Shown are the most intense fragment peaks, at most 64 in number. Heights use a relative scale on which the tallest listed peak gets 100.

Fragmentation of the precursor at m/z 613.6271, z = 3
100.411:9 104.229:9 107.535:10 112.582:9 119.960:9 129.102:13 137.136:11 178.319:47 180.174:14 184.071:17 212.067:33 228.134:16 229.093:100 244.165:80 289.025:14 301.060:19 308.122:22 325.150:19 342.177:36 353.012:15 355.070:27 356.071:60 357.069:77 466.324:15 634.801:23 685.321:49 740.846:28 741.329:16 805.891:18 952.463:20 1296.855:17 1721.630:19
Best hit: NNLQTTSQSHSFSYPK, probable
PTMs: none; Calculated mass: 1837.8595 Da; Cleavages seen: 6 of 15; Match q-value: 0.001; Residues the ladder does not order: T6-Q8, S9-Y14, P15-K16
Interpreted peaks: 229.093 b2, 244.165 y2, 685.321 y12^2+, 342.177 b3, 212.067 b2-NH3, 740.846 y13-NH3^2+, 634.801 y11^2+, 952.463 y8, 325.150 b3-NH3, 805.891 y14^2+, 228.134 int. NL, 129.102 y1-H2O

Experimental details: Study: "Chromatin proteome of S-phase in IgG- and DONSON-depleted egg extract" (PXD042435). In terms of species, the sample is from Xenopus laevis. Sample conditions: material: egg extract replicating chromatin; fraction: band 04. Digestion protease: trypsin. Mass spectrometer used: Orbitrap Fusion Lumos.